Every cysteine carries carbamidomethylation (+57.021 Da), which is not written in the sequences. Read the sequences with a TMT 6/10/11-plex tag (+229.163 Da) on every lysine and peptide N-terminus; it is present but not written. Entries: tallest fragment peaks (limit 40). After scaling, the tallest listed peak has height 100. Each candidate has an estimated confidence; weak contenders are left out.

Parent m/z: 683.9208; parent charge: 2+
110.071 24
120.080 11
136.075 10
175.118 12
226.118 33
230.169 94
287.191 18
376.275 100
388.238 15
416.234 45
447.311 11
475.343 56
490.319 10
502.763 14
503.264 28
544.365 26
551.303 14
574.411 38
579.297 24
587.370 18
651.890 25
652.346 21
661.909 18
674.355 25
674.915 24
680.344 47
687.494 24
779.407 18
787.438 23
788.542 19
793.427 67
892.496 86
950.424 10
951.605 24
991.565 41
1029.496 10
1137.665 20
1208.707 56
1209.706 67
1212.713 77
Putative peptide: GEYTLVVK
P(correct): 0.99
Could also be: n/a
Calculated monoisotopic mass: 1365.8273 Da; Precursor mass error: -0.2 ppm; Precursor neutral mass: 1365.827 Da; Order taken from the database: none
Fragment matches:
| m/z | ion |
|---|---|
| 376.275 | y1 |
| 230.169 | cleaved tag |
| 892.496 | b6 |
| 793.427 | b5 |
| 475.343 | y2 |
| 680.344 | b4 |
| 416.234 | b2 |
| 991.565 | b7 |
| 574.411 | y3 |
| 579.297 | b3 |
| 951.605 | y6 |
| 687.494 | y4 |
| 674.915 | precursor-H2O++ |
| 652.346 | a4 |
| 788.542 | y5 |
| 287.191 | b1 |
| 388.238 | a2 |
| 551.303 | a3 |
| 136.075 | imm Y |

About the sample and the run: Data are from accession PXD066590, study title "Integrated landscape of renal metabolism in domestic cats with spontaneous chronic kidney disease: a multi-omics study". Sampled organism(s): Felis catus. The sample: material: kidney cortex. The digesting enzyme was trypsin. Measurements were performed with Orbitrap Fusion Lumos as the instrument.